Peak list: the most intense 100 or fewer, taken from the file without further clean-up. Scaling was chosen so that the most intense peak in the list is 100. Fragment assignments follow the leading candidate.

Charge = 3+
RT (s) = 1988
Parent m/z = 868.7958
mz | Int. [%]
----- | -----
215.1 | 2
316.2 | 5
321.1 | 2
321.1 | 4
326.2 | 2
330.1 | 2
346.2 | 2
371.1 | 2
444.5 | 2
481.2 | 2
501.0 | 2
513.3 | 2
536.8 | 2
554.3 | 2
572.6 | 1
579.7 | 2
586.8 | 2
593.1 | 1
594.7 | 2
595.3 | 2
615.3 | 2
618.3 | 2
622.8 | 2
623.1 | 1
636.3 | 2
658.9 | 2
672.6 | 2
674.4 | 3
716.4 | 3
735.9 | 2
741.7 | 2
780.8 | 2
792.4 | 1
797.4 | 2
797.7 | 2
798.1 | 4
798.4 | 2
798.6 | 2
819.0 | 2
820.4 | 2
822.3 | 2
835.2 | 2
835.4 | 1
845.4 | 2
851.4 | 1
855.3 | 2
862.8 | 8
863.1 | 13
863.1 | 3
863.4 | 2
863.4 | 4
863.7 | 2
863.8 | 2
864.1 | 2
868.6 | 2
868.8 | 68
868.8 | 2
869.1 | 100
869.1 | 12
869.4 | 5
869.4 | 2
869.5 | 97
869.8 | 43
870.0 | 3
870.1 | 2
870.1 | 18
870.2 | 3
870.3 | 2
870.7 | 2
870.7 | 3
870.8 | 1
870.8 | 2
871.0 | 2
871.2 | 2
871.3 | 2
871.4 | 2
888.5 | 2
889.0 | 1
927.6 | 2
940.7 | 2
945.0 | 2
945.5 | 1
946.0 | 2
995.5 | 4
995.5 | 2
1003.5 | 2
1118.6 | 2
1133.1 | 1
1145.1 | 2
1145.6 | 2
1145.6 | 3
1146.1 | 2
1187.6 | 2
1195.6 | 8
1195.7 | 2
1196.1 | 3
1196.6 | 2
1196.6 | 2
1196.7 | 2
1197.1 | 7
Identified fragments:
m/z 346.2: y3 +KAK
m/z 674.4: y6 +DNV
m/z 1003.5: y9 +DTI
m/z 945.0: y17²⁺
m/z 995.5: y18²⁺ +T
m/z 1145.1: y20²⁺ +GK[GG]
m/z 1195.6: y21²⁺ +T
m/z 215.1: b2 +TL
m/z 316.2: b3 +T
m/z 615.3: b5 +GK[GG]
m/z 716.4: b6 +T
m/z 636.3: b11²⁺
m/z 863.1: precursor-H2O³⁺
Match: TLTGK[GG]TITLEVESNDTIDNVKAK - very strong
Elemental formula: C110H190N30O42
Calculated monoisotopic mass: 2603.3654 Da
Intensity explained: 9%
Cleavages seen: 8 of 22
Neutral mass: 2603.366 Da
Residues the ladder does not order: T1-L2, G4-K5, I7-V11, E12-N14, D15-I17, D18-V20, K21-K23

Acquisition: The specimen is from Euglena gracilis. The protease used was trypsin. Expect fragment mass errors of up to 0.5 m/z.